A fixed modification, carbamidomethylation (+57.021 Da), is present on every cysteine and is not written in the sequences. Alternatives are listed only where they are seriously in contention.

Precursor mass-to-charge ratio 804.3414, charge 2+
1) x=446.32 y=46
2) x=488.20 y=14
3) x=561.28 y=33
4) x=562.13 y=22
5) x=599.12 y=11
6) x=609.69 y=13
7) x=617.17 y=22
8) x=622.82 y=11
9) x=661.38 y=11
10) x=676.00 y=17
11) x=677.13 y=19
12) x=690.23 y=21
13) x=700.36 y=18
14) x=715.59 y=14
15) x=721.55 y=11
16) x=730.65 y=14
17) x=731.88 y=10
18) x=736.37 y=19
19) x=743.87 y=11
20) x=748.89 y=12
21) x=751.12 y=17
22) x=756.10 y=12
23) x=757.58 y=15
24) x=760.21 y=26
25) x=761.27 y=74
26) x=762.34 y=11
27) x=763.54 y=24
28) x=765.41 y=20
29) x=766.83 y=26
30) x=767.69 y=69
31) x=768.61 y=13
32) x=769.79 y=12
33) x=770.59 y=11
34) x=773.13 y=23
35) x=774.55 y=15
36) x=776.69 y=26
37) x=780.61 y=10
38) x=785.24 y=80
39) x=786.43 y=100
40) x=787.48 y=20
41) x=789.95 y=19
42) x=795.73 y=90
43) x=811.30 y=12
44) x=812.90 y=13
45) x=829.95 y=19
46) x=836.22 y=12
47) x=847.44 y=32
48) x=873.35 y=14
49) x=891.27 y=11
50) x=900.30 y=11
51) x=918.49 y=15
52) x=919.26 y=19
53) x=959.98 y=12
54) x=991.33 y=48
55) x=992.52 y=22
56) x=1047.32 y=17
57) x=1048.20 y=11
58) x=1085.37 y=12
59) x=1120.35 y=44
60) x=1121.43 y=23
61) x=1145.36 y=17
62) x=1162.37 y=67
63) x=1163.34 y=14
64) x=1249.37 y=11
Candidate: AGETEETEAEDPMAK (very strong, 99%)
Modified residues: none
Molecular formula: C64H102N16O30S
Theoretical neutral mass: 1606.6668 Da
Intensity explained: 40%
Bond coverage: 7 of 14
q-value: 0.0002
From protein: RRM domain-containing protein (KP509_23G073900, A0A8T2S3N3)
Residues: 155-169
Species: Ceratopteris richardii
Interpreted peaks: precursor-18^2 (795.73), y7 (761.27), b11 (1162.37), y9 (991.33), y4 (446.32), y10 (1120.35), y5 (561.28), y10 13C (1121.43), b6 (617.17), y9 13C (992.52), y6 (690.23), b10 (1047.32), b5 (488.20), b11 13C (1163.34), y8-17 (873.35), b10 13C (1048.20), b9-18 (900.30), b6-18 (599.12), y11 (1249.37), y7 13C (762.34)

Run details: The sample derives from Ceratopteris richardii. Protein cleavage by trypsin. The instrument was Orbitrap Fusion. Fragment tolerance: 0.5 m/z.